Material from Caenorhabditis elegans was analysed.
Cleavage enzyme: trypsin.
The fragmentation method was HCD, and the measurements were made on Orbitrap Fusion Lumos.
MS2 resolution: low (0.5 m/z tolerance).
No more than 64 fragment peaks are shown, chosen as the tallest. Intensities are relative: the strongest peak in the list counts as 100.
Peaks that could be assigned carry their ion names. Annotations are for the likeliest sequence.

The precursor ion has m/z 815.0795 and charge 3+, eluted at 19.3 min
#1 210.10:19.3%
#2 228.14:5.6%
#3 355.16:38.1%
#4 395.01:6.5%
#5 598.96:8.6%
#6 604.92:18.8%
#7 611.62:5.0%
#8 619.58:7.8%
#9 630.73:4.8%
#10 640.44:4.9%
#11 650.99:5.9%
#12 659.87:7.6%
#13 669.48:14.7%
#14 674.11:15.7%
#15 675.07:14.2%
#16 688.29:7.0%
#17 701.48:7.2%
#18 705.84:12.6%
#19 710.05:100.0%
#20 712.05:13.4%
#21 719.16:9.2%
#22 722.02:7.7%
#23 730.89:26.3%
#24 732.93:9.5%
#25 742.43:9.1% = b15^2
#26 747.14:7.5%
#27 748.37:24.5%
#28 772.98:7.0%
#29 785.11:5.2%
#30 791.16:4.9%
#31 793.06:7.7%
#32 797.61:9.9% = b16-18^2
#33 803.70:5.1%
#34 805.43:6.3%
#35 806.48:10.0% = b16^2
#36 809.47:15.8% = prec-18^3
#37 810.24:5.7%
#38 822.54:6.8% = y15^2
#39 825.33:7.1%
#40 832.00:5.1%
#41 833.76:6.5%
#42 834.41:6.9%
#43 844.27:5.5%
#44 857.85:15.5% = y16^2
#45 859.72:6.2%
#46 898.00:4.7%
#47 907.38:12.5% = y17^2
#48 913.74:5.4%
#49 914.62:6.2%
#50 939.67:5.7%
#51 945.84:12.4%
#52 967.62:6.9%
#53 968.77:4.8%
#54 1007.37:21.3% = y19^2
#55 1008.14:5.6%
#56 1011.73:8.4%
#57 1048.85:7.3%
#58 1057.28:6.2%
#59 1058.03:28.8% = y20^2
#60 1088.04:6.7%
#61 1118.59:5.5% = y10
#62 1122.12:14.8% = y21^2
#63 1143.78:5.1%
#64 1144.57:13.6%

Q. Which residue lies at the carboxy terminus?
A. Lysine, written K.

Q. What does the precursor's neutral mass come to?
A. 2442.217 Da, found by subtracting 1.00728 from the m/z and multiplying the difference by 3.

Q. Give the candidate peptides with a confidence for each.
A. TVKTTVVAAEGMHTGQFIHC[+57.0215]GAK - almost certain, 98%